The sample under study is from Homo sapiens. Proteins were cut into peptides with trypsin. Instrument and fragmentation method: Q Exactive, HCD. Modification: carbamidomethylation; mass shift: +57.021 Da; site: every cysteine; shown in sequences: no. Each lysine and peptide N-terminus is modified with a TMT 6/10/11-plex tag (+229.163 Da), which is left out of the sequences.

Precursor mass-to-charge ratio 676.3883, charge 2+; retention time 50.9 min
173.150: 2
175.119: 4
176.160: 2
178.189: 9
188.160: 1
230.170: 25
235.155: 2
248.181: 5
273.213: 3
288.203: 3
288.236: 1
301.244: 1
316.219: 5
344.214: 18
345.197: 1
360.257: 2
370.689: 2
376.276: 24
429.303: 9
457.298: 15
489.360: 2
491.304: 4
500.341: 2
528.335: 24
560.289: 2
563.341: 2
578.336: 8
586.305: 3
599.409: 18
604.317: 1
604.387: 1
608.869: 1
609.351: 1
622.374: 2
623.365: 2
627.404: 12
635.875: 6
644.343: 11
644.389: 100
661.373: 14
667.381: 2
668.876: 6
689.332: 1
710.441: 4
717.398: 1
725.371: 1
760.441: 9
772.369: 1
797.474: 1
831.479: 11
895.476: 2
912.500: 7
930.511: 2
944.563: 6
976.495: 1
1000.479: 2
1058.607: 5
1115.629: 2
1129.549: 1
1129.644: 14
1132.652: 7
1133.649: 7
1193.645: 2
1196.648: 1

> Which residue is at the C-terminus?
Residue: lysine (K).

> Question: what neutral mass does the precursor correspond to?
The expression (m/z − 1.00728) × 2 evaluates to 1350.762 Da.

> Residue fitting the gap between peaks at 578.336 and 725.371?
Observed 147.035, residue mass 147.035, matched to methionine (M) with oxidation.

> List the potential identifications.
NLAVM(ox)SDK
Probability correct: 0.99

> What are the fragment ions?
644.389 precursor-CH4SO++, 230.170 whole tag, 528.335 b3, 376.276 y1, 344.214 b1, 599.409 a4, 457.298 b2, 661.373 y4-CH4SO, 627.404 b4, 831.479 y6-CH4SO, 760.441 y5-CH4SO, 429.303 a2, 578.336 y3, 912.500 b7-CH4SO, 944.563 y7-CH4SO, 316.219 a1, 710.441 b5-CH4SO, 491.304 y2, 500.341 a3, 895.476 y6, 667.381 precursor-H2O++, 797.474 b6-CH4SO, 725.371 y4, 976.495 b7

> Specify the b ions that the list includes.
b1, b2, b3, b4 and b7.

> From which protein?
Spectrin alpha chain, erythrocytic 1 (SPTA1, P02549), residues 312 to 319.

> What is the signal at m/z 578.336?
m/z 578.336 is labelled y3, which refers to the last 3 residues (SDK), charge 1+.

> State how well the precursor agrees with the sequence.
The expected m/z is 676.3864, making the error +2.8 ppm.